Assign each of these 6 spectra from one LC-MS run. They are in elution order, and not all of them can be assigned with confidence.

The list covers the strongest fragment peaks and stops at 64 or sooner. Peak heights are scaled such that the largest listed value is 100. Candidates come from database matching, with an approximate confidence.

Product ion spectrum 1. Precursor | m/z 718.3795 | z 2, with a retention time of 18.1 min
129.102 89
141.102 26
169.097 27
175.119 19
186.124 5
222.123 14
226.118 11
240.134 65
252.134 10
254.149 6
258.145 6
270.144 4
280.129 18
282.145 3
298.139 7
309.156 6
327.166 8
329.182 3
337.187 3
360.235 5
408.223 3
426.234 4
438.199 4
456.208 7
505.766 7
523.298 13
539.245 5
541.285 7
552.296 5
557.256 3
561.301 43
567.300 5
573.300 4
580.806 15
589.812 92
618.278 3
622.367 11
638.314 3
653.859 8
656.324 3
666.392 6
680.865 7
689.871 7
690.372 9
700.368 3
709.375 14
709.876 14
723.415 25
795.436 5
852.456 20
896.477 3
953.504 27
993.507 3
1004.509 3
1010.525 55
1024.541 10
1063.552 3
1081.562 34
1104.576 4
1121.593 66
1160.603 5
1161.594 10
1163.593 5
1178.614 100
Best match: EKPAGTETVYK[Carbamidomethyl]R
ID confidence: moderate
Fragment ions:
* 175.119 = y_1
* 360.235 = y_2
* 523.298 = y_3
* 622.367 = y_4
* 723.415 = y_5
* 852.456 = y_6
* 953.504 = y_7
* 1010.525 = y_8
* 505.766 = y_8++
* 1081.562 = y_9
* 541.285 = y_9++
* 1178.614 = y_10
* 589.812 = y_10++
* 653.859 = y_11++
* 258.145 = b_2
* 426.234 = b_4
* 993.507 = y_8-NH3
* 1063.552 = y_9-H2O
* 1160.603 = y_10-H2O
* 1161.594 = y_10-NH3
* 580.806 = y_10-H2O++
* 240.134 = b_2-H2O
* 337.187 = b_3-H2O
* 408.223 = b_4-H2O
* 709.375 = prec-H2O++
* 141.102 = internal PA-CO
* 169.097 = internal PA
* 226.118 = internal PAG
* 327.166 = internal PAGT
* 456.208 = internal PAGTE
* 557.256 = internal PAGTET
* 709.876 = prec-H2O++ isotope

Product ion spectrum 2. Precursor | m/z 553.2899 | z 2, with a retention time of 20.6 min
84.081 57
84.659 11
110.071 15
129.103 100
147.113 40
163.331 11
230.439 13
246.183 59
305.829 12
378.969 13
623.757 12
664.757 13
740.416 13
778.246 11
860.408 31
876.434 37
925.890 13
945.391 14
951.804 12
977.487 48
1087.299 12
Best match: unknown

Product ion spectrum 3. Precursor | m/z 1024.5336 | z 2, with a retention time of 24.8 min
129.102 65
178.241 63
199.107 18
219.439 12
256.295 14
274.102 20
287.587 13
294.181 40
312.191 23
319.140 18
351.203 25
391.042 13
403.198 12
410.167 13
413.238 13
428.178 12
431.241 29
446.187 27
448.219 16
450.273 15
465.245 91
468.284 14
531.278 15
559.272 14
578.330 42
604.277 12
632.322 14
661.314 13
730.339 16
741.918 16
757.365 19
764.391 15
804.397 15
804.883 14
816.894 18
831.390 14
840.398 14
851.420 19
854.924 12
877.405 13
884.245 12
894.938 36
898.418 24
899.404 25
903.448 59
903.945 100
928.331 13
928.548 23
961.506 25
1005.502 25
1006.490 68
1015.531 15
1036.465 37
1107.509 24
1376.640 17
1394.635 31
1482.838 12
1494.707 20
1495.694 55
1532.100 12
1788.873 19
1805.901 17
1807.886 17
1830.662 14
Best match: IKPTITSSLAHHESN[Deamidated]HFK
ID confidence: weak
Fragment ions:
* 294.181 = y_2
* 431.241 = y_3
* 899.404 = y_7
* 1036.465 = y_8
* 1107.509 = y_9
* 1394.635 = y_12
* 1495.694 = y_13
* 804.883 = y_14++
* 903.945 = y_16++
* 129.102 = y_1-H2O
* 1376.640 = y_12-H2O
* 1788.873 = y_16-H2O
* 894.938 = y_16-H2O++
* 1015.531 = prec-H2O++
* 312.191 = internal PTI
* 413.238 = internal PTIT

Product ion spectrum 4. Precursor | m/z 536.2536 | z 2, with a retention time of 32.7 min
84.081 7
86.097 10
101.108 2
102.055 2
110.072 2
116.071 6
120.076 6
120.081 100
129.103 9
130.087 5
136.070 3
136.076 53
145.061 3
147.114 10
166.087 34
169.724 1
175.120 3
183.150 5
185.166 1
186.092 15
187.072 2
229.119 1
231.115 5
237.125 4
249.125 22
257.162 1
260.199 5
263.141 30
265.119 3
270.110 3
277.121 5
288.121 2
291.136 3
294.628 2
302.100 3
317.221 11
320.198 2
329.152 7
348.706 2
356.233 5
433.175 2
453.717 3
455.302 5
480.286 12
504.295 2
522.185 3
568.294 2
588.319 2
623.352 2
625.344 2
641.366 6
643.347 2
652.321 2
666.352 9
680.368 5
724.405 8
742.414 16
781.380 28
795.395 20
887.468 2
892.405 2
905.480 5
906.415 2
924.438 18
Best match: FEDGE[Methyl]YGIK
ID confidence: moderate
Competing matches: FE[Methyl]DGEYGIK [very weak]
Localization is not certain.
Fragment ions, taking the likeliest candidate:
* 147.114 = y_1
* 260.199 = y_2
* 317.221 = y_3
* 480.286 = y_4
* 680.368 = y_6
* 795.395 = y_7
* 924.438 = y_8
* 277.121 = b_2
* 129.103 = y_1-H2O
* 130.087 = y_1-NH3
* 453.717 = y_8-H2O++
* 249.125 = a_2
* 302.100 = internal EDG
* 84.081 = imm. K-NH3
* 86.097 = imm. L/I
* 101.108 = imm. K
* 102.055 = imm. E
* 120.081 = imm. F
* 136.076 = imm. Y

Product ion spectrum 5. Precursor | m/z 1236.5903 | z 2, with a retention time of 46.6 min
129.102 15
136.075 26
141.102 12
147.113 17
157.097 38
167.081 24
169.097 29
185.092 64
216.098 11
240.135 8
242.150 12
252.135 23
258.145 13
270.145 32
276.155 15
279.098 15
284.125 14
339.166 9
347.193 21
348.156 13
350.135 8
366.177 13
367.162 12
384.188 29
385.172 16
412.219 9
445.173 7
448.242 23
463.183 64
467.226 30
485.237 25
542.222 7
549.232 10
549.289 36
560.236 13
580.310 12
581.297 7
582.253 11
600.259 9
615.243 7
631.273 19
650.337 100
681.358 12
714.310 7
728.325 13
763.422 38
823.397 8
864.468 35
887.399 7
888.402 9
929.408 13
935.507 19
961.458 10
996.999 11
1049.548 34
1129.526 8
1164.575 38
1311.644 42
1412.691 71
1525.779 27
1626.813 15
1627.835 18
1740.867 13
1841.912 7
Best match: [Acetyl]-AAYDPATNTLTFDNATITTTAEK
ID confidence: moderate
Fragment ions:
* 147.113 = y_1
* 276.155 = y_2
* 347.193 = y_3
* 448.242 = y_4
* 549.289 = y_5
* 650.337 = y_6
* 763.422 = y_7
* 864.468 = y_8
* 935.507 = y_9
* 1049.548 = y_10
* 1164.575 = y_11
* 1311.644 = y_12
* 1412.691 = y_13
* 1525.779 = y_14
* 1626.813 = y_15
* 1740.867 = y_16
* 1841.912 = y_17
* 185.092 = b_2
* 348.156 = b_3
* 463.183 = b_4
* 560.236 = b_5
* 631.273 = b_6
* 129.102 = y_1-H2O
* 258.145 = y_2-H2O
* 996.999 = y_19-NH3++
* 167.081 = b_2-H2O
* 445.173 = b_4-H2O
* 542.222 = b_5-H2O
* 714.310 = b_7-H2O
* 929.408 = b_9-H2O
* 157.097 = a_2
* 141.102 = internal PA-CO
* 169.097 = internal PA
* 216.098 = internal TN
* 252.135 = internal PAT-H2O
* 270.145 = internal PAT
* 279.098 = internal YD
* 284.125 = internal DPA
* 350.135 = internal AYD
* 384.188 = internal PATN
* 385.172 = internal DPAT
* 485.237 = internal PATNT
* 136.075 = imm. Y

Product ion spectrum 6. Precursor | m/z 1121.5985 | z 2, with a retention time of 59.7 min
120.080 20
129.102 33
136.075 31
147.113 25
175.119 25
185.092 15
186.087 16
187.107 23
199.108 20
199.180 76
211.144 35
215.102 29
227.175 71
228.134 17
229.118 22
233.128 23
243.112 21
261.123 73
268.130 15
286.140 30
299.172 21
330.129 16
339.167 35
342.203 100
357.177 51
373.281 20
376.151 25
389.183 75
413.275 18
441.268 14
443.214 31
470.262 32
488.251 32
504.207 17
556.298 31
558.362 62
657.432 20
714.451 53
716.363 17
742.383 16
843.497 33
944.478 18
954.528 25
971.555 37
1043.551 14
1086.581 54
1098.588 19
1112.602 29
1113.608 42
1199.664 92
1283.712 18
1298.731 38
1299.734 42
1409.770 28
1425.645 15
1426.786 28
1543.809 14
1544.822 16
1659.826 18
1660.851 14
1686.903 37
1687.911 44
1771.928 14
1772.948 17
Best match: ILDVDP[Oxidation]FQVLDQEGVGQLIK
ID confidence: moderate
Fragment ions:
* 147.113 = y_1
* 373.281 = y_3
* 558.362 = y_5
* 657.432 = y_6
* 714.451 = y_7
* 843.497 = y_8
* 971.555 = y_9
* 1086.581 = y_10
* 1199.664 = y_11
* 1298.731 = y_12
* 1426.786 = y_13
* 1686.903 = y_15
* 227.175 = b_2
* 342.203 = b_3
* 441.268 = b_4
* 556.298 = b_5
* 944.478 = b_8
* 1043.551 = b_9
* 129.102 = y_1-H2O
* 954.528 = y_9-NH3
* 1409.770 = y_13-NH3
* 199.180 = a_2
* 413.275 = a_4
* 1112.602 = prec-H2O++
* 186.087 = internal GQ
* 187.107 = internal DV-CO
* 215.102 = internal DV
* 228.134 = internal QV
* 229.118 = internal LD
* 233.128 = internal P[Oxidation]F-CO
* 261.123 = internal P[Oxidation]F
* 268.130 = internal EGV-H2O
* 286.140 = internal EGV
* 299.172 = internal GQL
* 330.129 = internal DVD
* 357.177 = internal LDQ
* 376.151 = internal DP[Oxidation]F
* 389.183 = internal P[Oxidation]FQ
* 443.214 = internal LDVD
* 488.251 = internal P[Oxidation]FQV
* 504.207 = internal DP[Oxidation]FQ
* 716.363 = internal P[Oxidation]FQVLD
* 120.080 = imm. F
* 1299.734 = y_12 isotope
* 1687.911 = y_15 isotope

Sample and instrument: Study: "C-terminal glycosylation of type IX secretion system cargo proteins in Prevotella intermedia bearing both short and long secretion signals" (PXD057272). Sample origin: Prevotella intermedia ATCC 25611 = DSM 20706. Sample conditions: strain: ATCC 25611; medium: brain-heart infusion and tryptic soy broth with hemin, vitamin K and cysteine; time: 24 h growth. The sample was digested using trypsin. The experiment used Orbitrap Fusion Lumos as its mass spectrometer.